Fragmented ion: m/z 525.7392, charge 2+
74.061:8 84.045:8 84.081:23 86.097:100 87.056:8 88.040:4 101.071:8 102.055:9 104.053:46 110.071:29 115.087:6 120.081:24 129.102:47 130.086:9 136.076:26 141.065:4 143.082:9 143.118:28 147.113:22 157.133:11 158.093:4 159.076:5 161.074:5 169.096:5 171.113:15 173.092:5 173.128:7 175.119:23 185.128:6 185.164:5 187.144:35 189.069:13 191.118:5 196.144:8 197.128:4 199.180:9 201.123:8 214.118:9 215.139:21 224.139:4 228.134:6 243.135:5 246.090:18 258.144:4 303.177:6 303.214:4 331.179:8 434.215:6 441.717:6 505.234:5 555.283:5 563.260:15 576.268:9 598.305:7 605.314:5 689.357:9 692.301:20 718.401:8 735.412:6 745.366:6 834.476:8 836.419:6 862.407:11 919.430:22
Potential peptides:
1. MGGLEEMQR - very high
Formula: C41H71N13O15S2
Precursor mass error: +0.4 ppm
Share of listed intensity explained: 39%
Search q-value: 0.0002
Observed mass: 1049.464 Da
Order not fixed by the main ion series: none
Marked peaks: imm E-H2O (84.045) | imm L/I (86.097) | imm Q (101.071) | imm E (102.055) | imm M (104.053) | y(1)-NH3 (158.093) | a(2) (161.074) | y(1) (175.119) | b(2) (189.069) | internal GGL (228.134) | b(3) (246.090) | y(2) (303.177) | y(3) (434.215) | y(4) (563.260) | y(5) (692.301) | y(7) (862.407) | y(8) (919.430)

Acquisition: The protease used was trypsin.